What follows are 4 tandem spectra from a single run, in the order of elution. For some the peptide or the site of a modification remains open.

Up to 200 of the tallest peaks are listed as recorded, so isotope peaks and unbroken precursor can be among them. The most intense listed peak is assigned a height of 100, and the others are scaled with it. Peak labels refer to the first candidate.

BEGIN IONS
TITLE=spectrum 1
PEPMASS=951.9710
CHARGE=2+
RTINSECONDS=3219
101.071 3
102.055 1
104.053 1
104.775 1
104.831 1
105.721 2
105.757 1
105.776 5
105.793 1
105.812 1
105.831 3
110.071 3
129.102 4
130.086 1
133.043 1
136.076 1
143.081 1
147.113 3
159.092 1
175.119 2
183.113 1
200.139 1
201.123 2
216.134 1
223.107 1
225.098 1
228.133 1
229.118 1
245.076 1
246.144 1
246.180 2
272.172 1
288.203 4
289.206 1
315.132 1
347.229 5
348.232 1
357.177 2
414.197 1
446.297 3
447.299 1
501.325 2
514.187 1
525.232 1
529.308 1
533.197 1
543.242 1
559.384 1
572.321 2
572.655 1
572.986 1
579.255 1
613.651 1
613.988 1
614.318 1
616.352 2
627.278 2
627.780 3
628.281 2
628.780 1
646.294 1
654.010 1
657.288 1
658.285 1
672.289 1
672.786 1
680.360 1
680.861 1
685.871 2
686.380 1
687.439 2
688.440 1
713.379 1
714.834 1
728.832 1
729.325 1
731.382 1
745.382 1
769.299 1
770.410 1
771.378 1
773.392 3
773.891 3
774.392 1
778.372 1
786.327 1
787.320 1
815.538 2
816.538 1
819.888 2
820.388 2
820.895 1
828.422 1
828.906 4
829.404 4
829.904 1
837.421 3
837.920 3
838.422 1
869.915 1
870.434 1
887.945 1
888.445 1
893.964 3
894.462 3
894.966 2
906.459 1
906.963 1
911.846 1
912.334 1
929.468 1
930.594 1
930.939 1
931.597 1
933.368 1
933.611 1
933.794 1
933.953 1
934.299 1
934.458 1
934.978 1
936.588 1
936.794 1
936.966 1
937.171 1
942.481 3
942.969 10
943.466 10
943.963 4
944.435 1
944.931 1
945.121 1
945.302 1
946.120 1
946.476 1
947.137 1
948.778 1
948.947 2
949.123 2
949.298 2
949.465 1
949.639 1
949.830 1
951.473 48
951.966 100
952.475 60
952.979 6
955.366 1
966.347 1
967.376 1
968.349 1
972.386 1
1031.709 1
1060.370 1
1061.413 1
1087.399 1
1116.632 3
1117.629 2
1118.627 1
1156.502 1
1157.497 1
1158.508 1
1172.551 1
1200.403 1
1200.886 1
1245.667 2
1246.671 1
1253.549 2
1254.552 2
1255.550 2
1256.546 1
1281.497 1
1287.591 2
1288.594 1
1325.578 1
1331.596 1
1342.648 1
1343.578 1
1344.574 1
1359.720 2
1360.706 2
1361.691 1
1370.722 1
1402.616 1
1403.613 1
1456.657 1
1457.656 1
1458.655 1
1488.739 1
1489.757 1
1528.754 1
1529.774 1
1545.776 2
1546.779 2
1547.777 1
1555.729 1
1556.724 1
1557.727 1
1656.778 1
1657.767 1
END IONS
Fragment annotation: 101.071 is imm Q, 102.055 is imm E, 129.102 is y1-H2O, 130.086 is y1-NH3, 147.113 is y1, 201.123 is a2, 229.118 is b2, 245.076 is ED internal, 246.180 is y2, 315.132 is QGE internal, 347.229 is y3, 348.232 is y3 iso1, 357.177 is b3, 414.197 is b4, 446.297 is y4, 447.299 is y4 iso1, 525.232 is b5-H2O, 543.242 is b5, 559.384 is y5, 657.288 is b6, 672.289 is b13++, 672.786 is b13++ iso1, 680.360 is y13++, 680.861 is y13++ iso1, 687.439 is y7, 688.440 is y7 iso1, 728.832 is b14++, 769.299 is b7-NH3, 773.392 is y15++, 773.891 is y15++ iso1, 774.392 is y15++ iso2, 778.372 is b15++, 786.327 is b7, 815.538 is y8, 816.538 is y8 iso1, 819.888 is b16-H2O++, 820.388 is b16-H2O++ iso1, 820.895 is b16-H2O++ iso2, 828.422 is y16-H2O++, 828.906 is y16-NH3++, 829.404 is y16-NH3++ iso1, 829.904 is y16-NH3++ iso2, 837.421 is y16++, 837.920 is y16++ iso1, 838.422 is y16++ iso2, 869.915 is b17-NH3++, 893.964 is y17++, 894.462 is y17++ iso1, 894.966 is y17++ iso2, 942.481 is p-H2O++, 942.969 is p-NH3++, 943.466 is p-NH3++ iso1, 943.963 is p-NH3++ iso2, 951.473 is p++, 955.366 is b9-NH3, 972.386 is b9, 1116.632 is y11, 1117.629 is y11 iso1, 1118.627 is y11 iso2, 1245.667 is y12, 1246.671 is y12 iso1, 1343.578 is b13, 1344.574 is b13 iso1, 1359.720 is y13, 1456.657 is b14, 1457.656 is b14 iso1, 1458.655 is b14 iso2, 1488.739 is y14, 1528.754 is y15-NH3, 1545.776 is y15, 1546.779 is y15 iso1, 1547.777 is y15 iso2, 1555.729 is b15, 1556.724 is b15 iso1, 1557.727 is b15 iso2, 1656.778 is b16, 1657.767 is b16 iso1
Proposed peptide: N(+0.98)LQGENEGEDKGAIVTVK isolated at M+1, 90%

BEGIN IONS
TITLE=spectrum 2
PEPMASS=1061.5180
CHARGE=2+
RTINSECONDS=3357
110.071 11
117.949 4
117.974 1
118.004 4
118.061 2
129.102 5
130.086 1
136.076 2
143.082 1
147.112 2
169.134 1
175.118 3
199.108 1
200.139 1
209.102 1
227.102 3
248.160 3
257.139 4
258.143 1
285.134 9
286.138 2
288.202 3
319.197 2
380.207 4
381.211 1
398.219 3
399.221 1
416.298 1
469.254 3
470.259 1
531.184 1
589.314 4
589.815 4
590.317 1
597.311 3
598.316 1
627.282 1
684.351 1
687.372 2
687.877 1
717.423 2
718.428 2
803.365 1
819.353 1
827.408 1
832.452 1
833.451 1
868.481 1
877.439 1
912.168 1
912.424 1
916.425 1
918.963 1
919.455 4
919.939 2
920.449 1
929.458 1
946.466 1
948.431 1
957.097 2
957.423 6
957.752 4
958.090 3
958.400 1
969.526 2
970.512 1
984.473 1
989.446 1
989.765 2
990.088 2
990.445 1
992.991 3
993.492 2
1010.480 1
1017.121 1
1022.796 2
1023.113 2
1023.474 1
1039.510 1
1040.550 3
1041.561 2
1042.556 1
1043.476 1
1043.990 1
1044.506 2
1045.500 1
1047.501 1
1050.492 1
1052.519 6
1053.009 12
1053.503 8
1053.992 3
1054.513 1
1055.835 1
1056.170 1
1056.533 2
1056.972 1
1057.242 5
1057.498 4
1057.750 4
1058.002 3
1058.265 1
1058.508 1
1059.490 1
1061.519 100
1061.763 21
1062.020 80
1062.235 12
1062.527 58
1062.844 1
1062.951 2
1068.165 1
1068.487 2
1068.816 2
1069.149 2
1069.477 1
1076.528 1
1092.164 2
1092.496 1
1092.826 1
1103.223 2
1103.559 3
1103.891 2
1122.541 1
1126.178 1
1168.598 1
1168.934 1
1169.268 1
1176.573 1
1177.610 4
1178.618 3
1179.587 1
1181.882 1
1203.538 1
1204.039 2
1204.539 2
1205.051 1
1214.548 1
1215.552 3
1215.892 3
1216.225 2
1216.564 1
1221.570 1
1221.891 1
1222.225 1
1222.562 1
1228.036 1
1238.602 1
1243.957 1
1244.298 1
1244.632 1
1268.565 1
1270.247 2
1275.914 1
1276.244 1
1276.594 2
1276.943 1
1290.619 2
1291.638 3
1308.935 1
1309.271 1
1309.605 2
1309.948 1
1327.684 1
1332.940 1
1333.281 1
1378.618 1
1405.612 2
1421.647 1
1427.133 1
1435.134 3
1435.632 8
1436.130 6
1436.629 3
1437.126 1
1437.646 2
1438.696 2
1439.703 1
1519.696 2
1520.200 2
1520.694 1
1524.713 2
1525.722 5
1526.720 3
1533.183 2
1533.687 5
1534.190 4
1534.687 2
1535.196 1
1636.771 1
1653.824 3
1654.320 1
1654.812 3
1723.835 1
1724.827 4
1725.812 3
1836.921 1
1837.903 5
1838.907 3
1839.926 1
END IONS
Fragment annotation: 110.071 is imm H, 175.118 is y1, 257.139 is a2, 258.143 is a2 iso1, 285.134 is b2, 286.138 is b2 iso1, 288.202 is y2, 380.207 is b3-H2O, 381.211 is b3-H2O iso1, 398.219 is b3, 399.221 is b3 iso1, 416.298 is y3, 469.254 is b4, 470.259 is b4 iso1, 597.311 is b5, 598.316 is b5 iso1, 684.351 is b6, 717.423 is y6, 718.428 is y6 iso1, 832.452 is y7, 833.451 is y7 iso1, 919.455 is y16++, 984.473 is y17-NH3++, 992.991 is y17++, 993.492 is y17++ iso1, 1047.501 is b9, 1052.519 is p-H2O++, 1053.009 is p-NH3++, 1053.503 is p-NH3++ iso1, 1061.519 is p++, 1062.020 is p++ iso1, 1062.527 is p++ iso2, 1176.573 is y10, 1291.638 is y11, 1405.612 is b12, 1421.647 is y12-NH3, 1438.696 is y12, 1439.703 is y12 iso1, 1525.722 is y13, 1526.720 is y13 iso1, 1636.771 is y14-NH3, 1724.827 is y15, 1837.903 is y16, 1838.907 is y16 iso1, 1839.926 is y16 iso2
Proposed peptide: HFLAQSFN(+0.98)TNEDTAEKLR, 65%; HFLAQSFNTN(+0.98)EDTAEKLR, 5%
Too few site-determining ions to place the modification firmly.

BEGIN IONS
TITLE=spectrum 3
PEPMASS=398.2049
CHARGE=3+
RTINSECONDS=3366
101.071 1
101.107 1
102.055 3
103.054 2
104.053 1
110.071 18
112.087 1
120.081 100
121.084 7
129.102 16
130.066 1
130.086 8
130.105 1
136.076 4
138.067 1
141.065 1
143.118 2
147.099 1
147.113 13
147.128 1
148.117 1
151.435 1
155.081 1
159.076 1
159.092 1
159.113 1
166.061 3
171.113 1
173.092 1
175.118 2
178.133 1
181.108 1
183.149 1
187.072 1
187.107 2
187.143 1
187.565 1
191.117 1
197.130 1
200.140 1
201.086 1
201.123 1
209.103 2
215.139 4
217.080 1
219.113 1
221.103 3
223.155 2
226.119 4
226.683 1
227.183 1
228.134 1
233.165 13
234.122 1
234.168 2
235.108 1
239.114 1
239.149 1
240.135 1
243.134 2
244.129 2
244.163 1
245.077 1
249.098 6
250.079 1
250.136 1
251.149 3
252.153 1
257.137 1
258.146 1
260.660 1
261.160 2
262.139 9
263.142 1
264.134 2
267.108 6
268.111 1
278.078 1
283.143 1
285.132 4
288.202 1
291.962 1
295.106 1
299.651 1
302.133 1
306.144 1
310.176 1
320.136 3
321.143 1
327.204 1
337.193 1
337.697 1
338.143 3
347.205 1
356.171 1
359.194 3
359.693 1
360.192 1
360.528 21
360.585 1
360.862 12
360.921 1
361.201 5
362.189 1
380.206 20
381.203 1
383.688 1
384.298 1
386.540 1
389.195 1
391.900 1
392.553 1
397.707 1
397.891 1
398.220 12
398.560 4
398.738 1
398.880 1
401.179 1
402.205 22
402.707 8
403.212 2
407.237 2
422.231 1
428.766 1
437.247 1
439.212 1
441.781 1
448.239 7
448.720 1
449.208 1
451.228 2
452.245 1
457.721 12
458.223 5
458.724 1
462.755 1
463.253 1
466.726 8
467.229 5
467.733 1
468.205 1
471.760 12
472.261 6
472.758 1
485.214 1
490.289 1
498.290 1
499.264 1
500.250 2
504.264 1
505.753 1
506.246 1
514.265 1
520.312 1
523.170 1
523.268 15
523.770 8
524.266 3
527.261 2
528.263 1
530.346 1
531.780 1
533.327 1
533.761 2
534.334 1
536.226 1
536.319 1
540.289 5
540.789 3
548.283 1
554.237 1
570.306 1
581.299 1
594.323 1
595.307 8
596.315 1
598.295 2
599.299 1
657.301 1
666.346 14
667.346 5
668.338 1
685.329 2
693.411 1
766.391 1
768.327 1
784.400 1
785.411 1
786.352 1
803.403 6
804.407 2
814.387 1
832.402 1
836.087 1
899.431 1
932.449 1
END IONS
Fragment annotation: 101.107 is imm K, 102.055 is imm E, 110.071 is imm H, 120.081 is imm F, 121.084 is imm F iso1, 129.102 is y1-H2O, 130.086 is y1-NH3, 130.105 is y1-H2O iso1, 147.113 is y1, 148.117 is y1 iso1, 159.113 is SV-CO internal, 181.108 is y3++, 187.107 is SV internal, 191.117 is AF-CO internal, 209.103 is HA internal, 215.139 is LE-CO internal, 219.113 is AF internal, 233.165 is a2, 234.168 is a2 iso1, 235.108 is FS internal, 239.114 is EH-CO internal, 243.134 is LE internal, 244.129 is y2-H2O, 249.098 is EH-H2O internal, 261.160 is b2, 262.139 is y2, 263.142 is y2 iso1, 264.134 is b4++, 267.108 is EH internal, 268.111 is EH internal iso1, 299.651 is b5++, 302.133 is SVD internal, 306.144 is AFS internal, 320.136 is EHA-H2O internal, 338.143 is EHA internal, 356.171 is HAF internal, 402.205 is y7++, 402.707 is y7++ iso1, 403.212 is y7++ iso2, 448.239 is y4, 451.228 is LEHA internal, 457.721 is y8-H2O++, 458.223 is y8-H2O++ iso1, 458.724 is y8-H2O++ iso2, 466.726 is y8++, 467.229 is y8++ iso1, 467.733 is y8++ iso2, 485.214 is EHAF internal, 499.264 is a4, 514.265 is y9-H2O++, 523.268 is y9++, 523.770 is y9++ iso1, 527.261 is b4, 528.263 is b4 iso1, 570.306 is a5, 595.307 is y5, 596.315 is y5 iso1, 598.295 is b5, 599.299 is b5 iso1, 666.346 is y6, 667.346 is y6 iso1, 803.403 is y7, 804.407 is a7, 814.387 is b7-H2O, 832.402 is b7, 932.449 is y8
Proposed peptide: FLEHAFSVDK, 99%
Precursor mass error: +0.4 ppm

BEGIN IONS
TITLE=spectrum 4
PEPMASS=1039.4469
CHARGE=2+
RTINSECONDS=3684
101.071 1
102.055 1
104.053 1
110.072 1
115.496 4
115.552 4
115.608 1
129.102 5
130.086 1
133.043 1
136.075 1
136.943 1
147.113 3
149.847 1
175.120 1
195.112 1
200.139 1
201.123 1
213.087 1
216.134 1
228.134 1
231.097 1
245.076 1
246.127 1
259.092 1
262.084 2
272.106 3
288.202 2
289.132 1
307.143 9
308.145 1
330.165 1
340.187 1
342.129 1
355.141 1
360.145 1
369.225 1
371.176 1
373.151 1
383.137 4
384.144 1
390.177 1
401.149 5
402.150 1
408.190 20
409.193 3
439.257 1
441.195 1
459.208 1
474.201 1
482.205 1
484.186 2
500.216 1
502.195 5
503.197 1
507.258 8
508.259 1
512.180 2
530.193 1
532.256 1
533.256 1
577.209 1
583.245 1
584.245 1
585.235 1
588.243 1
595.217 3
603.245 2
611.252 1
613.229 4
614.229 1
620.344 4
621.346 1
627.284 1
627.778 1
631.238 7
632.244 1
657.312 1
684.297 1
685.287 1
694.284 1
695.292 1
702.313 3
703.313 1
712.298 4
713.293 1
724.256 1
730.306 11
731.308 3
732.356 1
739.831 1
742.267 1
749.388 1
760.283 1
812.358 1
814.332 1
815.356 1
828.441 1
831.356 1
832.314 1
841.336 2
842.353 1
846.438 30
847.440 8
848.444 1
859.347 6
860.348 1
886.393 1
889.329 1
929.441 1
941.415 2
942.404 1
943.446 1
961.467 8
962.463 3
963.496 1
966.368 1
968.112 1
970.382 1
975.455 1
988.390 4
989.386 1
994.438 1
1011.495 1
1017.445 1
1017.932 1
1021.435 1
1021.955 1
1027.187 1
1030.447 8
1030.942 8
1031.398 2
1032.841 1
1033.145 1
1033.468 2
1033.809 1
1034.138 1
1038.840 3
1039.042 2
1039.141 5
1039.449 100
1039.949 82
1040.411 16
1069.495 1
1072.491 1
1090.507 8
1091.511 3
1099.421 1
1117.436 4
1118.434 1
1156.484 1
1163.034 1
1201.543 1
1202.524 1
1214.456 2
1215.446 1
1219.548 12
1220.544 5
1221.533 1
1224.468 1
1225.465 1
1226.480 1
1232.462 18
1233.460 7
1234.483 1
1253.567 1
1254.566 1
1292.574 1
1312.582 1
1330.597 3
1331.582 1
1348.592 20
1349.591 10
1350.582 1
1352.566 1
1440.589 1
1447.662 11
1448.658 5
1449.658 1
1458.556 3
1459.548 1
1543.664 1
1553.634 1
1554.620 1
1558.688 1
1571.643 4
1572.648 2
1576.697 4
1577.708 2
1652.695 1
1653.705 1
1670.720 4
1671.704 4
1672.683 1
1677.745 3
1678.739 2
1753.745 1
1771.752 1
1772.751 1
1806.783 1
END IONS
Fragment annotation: 102.055 is imm E, 129.102 is y1-H2O, 130.086 is y1-NH3, 133.043 is imm C(cam), 147.113 is y1, 201.123 is VT internal, 213.087 is DP internal, 231.097 is ET internal, 245.076 is ED internal, 259.092 is EE internal, 262.084 is TC(+57.02) internal, 272.106 is b2, 289.132 is y2-H2O, 307.143 is y2, 308.145 is y2 iso1, 330.165 is TEV internal, 340.187 is PEL internal, 342.129 is EDP internal, 373.151 is a3, 383.137 is b3-H2O, 384.144 is b3-H2O iso1, 390.177 is y3-H2O, 401.149 is b3, 402.150 is b3 iso1, 408.190 is y3, 409.193 is y3 iso1, 439.257 is PELV internal, 459.208 is ETEV internal, 474.201 is a4, 484.186 is b4-H2O, 502.195 is b4, 503.197 is b4 iso1, 507.258 is y4, 508.259 is y4 iso1, 603.245 is a5, 613.229 is b5-H2O, 614.229 is b5-H2O iso1, 620.344 is y5, 621.346 is y5 iso1, 631.238 is b5, 632.244 is b5 iso1, 702.313 is a6, 703.313 is a6 iso1, 712.298 is b6-H2O, 730.306 is b6, 731.308 is b6 iso1, 732.356 is y6-NH3, 749.388 is y6, 831.356 is a7, 841.336 is b7-H2O, 846.438 is y7, 847.440 is y7 iso1, 848.444 is y7 iso2, 859.347 is b7, 860.348 is b7 iso1, 943.446 is y8-H2O, 961.467 is y8, 962.463 is y8 iso1, 970.382 is b8-H2O, 988.390 is b8, 989.386 is b8 iso1, 1030.447 is p-H2O++, 1030.942 is p-H2O++ iso1, 1039.449 is p++, 1039.949 is p++ iso1, 1072.491 is y9-H2O, 1090.507 is y9, 1091.511 is y9 iso1, 1099.421 is b9-H2O, 1117.436 is b9, 1118.434 is b9 iso1, 1201.543 is y10-H2O, 1202.524 is y10-NH3, 1214.456 is b10-H2O, 1219.548 is y10, 1220.544 is y10 iso1, 1232.462 is b10, 1233.460 is b10 iso1, 1348.592 is y11, 1349.591 is y11 iso1, 1447.662 is y12, 1448.658 is y12 iso1, 1449.658 is y12 iso2, 1458.556 is b12, 1459.548 is b12 iso1, 1553.634 is b13-H2O, 1558.688 is y13-H2O, 1571.643 is b13, 1572.648 is b13 iso1, 1576.697 is y13, 1577.708 is y13 iso1, 1652.695 is b14-H2O, 1653.705 is b14-H2O iso1, 1670.720 is b14, 1677.745 is y14, 1678.739 is y14 iso1, 1753.745 is b15-H2O, 1771.752 is b15, 1772.751 is b15 iso1, 1806.783 is y15
Proposed peptide: C(+39.99)KETEVEEEDPELVTC(+57.02)K, 75%

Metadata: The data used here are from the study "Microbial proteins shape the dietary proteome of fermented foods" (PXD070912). Bead-beating lysis in 5% SDS, S-Trap digestion with trypsin, 1 µg peptides on 75 cm PepMap C18 nanoLC, 140 min gradient, Orbitrap Exploris 480 DDA top-15. Recorded for this sample: material: tempeh; extract: SDS lysate, S-Trap tryptic peptides. For digestion, trypsin was used. Measured on Orbitrap Exploris 480 (HCD).